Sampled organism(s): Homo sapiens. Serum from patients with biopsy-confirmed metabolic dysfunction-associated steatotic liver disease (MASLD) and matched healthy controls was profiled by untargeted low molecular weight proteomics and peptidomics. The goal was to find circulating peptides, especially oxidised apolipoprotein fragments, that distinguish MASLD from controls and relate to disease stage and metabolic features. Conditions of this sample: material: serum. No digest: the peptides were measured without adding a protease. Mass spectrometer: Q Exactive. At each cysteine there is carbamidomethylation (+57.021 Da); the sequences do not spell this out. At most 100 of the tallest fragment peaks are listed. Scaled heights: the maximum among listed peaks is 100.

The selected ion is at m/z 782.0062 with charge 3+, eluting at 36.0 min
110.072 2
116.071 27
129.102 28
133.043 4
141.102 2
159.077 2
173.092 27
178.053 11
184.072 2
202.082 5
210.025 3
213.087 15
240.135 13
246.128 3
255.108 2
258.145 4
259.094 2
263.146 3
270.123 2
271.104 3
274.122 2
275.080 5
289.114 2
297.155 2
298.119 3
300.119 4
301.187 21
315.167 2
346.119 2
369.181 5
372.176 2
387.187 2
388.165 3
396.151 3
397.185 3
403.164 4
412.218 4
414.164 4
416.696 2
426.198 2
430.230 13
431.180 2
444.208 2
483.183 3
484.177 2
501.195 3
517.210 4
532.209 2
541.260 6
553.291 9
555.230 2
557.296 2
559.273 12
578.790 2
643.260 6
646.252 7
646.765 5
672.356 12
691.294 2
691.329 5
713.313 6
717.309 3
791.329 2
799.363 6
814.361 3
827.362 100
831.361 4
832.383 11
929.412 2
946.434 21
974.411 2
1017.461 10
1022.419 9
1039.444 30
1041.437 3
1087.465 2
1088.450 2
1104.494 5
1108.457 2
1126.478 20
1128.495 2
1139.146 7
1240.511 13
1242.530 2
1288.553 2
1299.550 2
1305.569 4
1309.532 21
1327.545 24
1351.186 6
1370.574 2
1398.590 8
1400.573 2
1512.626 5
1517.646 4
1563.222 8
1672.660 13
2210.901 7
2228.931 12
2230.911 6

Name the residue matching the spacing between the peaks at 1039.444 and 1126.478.
The gap equals 87.034 and corresponds to serine (S), which has a residue mass of 87.032.

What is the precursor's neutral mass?
Neutral mass: 2342.997 Da; formula: (m/z − 1.00728) × 3.

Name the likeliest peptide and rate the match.
1. (pyro)-QWVRCNPDSNSANCLEEKGP (almost certain, 99%)

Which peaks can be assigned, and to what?
116.07 y1, 133.04 C(cam) immonium, 159.08 int(SA), 173.09 y2, 184.07 int(SN-H2O), 202.08 int(SN), 213.09 int(PD), 240.14 int(EK-H2O), 246.13 int(CL-CO), 258.15 int(EK), 259.09 int(EE), 270.12 a2, 271.10 int(SNS-H2O), 274.12 int(CL), 275.08 int(CN), 289.11 int(SNS), 297.16 int(EKG-H2O), 298.12 b2, 300.12 int(PDS), 301.19 y3, 315.17 int(EKG), 346.12 int(ANC), 372.18 int(LEE), 387.19 int(EEK), 388.17 int(NCL), 397.19 b3, 403.16 int(CLE), 412.22 y4-H2O, 414.16 int(NPDS), 416.70 y7²⁺, 430.23 y4, 431.18 int(RCN), 444.21 int(EEKG), 501.20 int(PDSNS), 517.21 int(NCLE), 532.21 int(CLEE), 541.26 y5-H2O, 553.29 b4, 555.23 b9-NH3²⁺, 559.27 y5, 672.36 y6, 691.29 b12-NH3²⁺, 713.31 b5, 799.36 a6, 814.36 y7-H2O, 827.36 b6, 832.38 y7, 929.41 y8-NH3, 946.43 y8, 974.41 y17²⁺, 1017.46 y9, 1022.42 b17²⁺, 1039.44 b8, 1087.47 y10-NH3, 1104.49 y10, 1108.46 b9-H2O, 1126.48 b9, 1240.51 b10, 1288.55 y12-NH3, 1299.55 a11, 1305.57 y12, 1309.53 b11-H2O, 1327.55 b11, 1398.59 b12, 1512.63 b13, 1517.65 y14, 1672.66 b14, 2210.90 b19-H2O, 2228.93 b19